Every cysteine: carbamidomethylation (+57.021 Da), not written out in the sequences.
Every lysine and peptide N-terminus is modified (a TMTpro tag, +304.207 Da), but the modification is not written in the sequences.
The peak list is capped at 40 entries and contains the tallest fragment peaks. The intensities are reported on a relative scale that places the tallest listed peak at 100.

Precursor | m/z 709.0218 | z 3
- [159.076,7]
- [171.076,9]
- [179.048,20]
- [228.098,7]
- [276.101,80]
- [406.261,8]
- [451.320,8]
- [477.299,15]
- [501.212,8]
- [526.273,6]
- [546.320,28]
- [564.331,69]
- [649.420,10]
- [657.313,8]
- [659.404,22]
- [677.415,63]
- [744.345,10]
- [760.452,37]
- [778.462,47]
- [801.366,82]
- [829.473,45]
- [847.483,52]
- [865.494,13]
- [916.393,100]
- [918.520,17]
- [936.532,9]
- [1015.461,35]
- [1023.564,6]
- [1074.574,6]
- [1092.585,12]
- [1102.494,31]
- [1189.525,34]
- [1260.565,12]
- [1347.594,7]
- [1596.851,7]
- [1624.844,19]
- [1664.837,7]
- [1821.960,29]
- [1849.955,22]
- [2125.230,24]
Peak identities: 179.048 -> y1 +C | 276.101 -> y2 +P | 501.212 -> y4 +PQ | 657.313 -> y5 +R | 744.345 -> y6 +S | 801.366 -> y7 +G | 916.393 -> y8 +D | 1015.461 -> y9 +V | 1102.494 -> y10 +S | 1189.525 -> y11 +S | 1260.565 -> y12 +A | 1347.594 -> y13 +S | 406.261 -> b1 +T | 477.299 -> b2 +A | 564.331 -> b3 +S | 677.415 -> b4 +L | 778.462 -> b5 +T | 865.494 -> b6 +S | 936.532 -> b7 +A | 1023.564 -> b8 +S | 1624.844 -> b14 | 1849.955 -> b16 +PQ | 546.320 -> b3-H2O | 659.404 -> b4-H2O | 760.452 -> b5-H2O | 847.483 -> b6-H2O | 918.520 -> b7-H2O | 1092.585 -> b9-H2O | 649.420 -> a4 | 1596.851 -> a14 | 1821.960 -> a16 | 159.076 -> int. AS
Putative peptide: TASLTSASSVDGSRPQPC [99%]
Monoisotopic mass: 2124.0442 Da; Mass error: -0.3 ppm; Organism: Rattus norvegicus; Observed mass: 2124.044 Da; Peptide ends: one end was not made by the enzyme; Order taken from the database: P15-Q16

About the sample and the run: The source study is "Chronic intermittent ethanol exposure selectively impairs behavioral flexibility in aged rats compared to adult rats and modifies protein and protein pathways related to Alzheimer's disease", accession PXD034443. The sample originates from Rattus norvegicus. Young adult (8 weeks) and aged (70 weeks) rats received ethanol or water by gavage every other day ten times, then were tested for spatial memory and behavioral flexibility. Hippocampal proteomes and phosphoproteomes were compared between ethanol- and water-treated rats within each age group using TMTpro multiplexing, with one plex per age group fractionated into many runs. Proteins were proteolysed with trypsin. Source instrument: Q Exactive HF.